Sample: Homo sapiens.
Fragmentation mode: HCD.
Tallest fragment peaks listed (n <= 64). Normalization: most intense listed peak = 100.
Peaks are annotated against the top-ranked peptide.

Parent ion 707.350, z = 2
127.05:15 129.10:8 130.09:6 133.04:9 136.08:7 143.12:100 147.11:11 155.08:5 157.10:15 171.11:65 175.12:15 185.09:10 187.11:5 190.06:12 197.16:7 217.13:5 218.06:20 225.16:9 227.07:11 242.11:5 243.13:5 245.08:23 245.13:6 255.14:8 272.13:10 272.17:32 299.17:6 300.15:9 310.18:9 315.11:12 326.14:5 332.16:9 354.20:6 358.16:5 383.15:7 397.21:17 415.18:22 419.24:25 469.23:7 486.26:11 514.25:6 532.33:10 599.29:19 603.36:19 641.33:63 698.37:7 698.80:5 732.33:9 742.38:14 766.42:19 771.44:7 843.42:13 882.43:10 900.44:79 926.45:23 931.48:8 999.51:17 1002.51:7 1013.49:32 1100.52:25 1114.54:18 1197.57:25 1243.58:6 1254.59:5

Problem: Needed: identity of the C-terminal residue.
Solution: It is lysine (K).

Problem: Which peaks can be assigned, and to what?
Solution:
147.11	y1 +K
310.18	y2 +Y
397.21	y3 +S
641.33	y5 +PF
742.38	y6 +T
843.42	y7 +T
900.44	y8 +G
999.51	y9 +V
1114.54	y10 +D
1243.58	y11 +E
171.11	b2 +GL
300.15	b3 +E
415.18	b4 +D
514.25	b5 +V
129.10	y1-H2O
130.09	y1-NH3
882.43	y8-H2O
143.12	a2
486.26	a5
157.10	int(VG)
217.13	int(PF-CO)
227.07	int(ED-H2O)
243.13	int(LE)
245.08	int(ED)
245.13	int(PF)
272.13	int(DVG)
332.16	int(PFS)
358.16	int(LED)
136.08	Imm-Y

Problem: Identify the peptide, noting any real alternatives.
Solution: GLEDVGTTPFSYK, probability 0.99
Likely also present: C[Carbamidomethyl]GPSSC[Carbamidomethyl]YALFPR (2+, m/z 707.82): y1 175.12, b2 218.06, y2 272.17, b3 315.11, y3 419.24, y4 532.33, y5 603.36, y6 766.42, y7 926.45, y8 1013.49, y9 1100.52, y10 1197.57, y11 1254.59